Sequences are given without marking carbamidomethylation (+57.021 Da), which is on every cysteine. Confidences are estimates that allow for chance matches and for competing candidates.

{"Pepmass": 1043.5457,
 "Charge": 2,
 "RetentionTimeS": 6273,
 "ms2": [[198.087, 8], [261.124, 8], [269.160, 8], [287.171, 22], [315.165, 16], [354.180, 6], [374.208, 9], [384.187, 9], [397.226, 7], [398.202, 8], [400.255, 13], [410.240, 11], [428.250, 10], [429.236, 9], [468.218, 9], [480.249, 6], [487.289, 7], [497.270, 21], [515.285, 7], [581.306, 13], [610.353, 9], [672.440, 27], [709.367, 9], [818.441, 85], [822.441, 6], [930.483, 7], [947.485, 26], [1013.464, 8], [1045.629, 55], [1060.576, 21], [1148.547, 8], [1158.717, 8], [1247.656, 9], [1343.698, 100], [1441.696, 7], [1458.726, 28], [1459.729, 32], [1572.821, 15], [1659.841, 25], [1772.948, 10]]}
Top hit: GTGVLSIDPWLEPFQDALK
Assignment confidence: highly likely
Modified residues: none | Formula: C97H148N22O29 | Calculated mass: 2085.0783 Da | Error: -0.7 ppm | Explained intensity: 63% | Cleavages seen: 8 of 18 | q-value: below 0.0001 | From protein: 1,4-alpha-glucan-branching enzyme (SMACR_04163, A0A8S8ZS78) | Position in protein: 28-46 | Species: Sordaria macrospora | Observed mass: 2085.077 Da | Peptide ends: one end was not made by the enzyme | Order not shown by the fragments: G1-V4, P9-W10, P13-K19
Fragment assignments: 198.087 b3-H2O; 287.171 a4; 315.165 b4; 397.226 internal PWL; 400.255 a5; 410.240 b5-H2O; 428.250 b5; 429.236 y4-NH3; 487.289 a6; 497.270 b6-H2O; 515.285 b6; 610.353 b7-H2O; 818.441 y7; 822.441 b9-H2O; 947.485 y8; 1060.576 y9; 1343.698 y11; 1441.696 y12-NH3; 1458.726 y12; 1459.729 y12 M+1

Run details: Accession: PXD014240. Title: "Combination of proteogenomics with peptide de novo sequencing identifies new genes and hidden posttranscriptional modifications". Organism: Sordaria macrospora. Sample details: strain: R19027 (wild type); genotype: wild type; genome: PRJNA391581; material: mycelium; time: 7 days; medium: BMM liquid medium; method: trypsin digestion, pH 8. Digest: trypsin.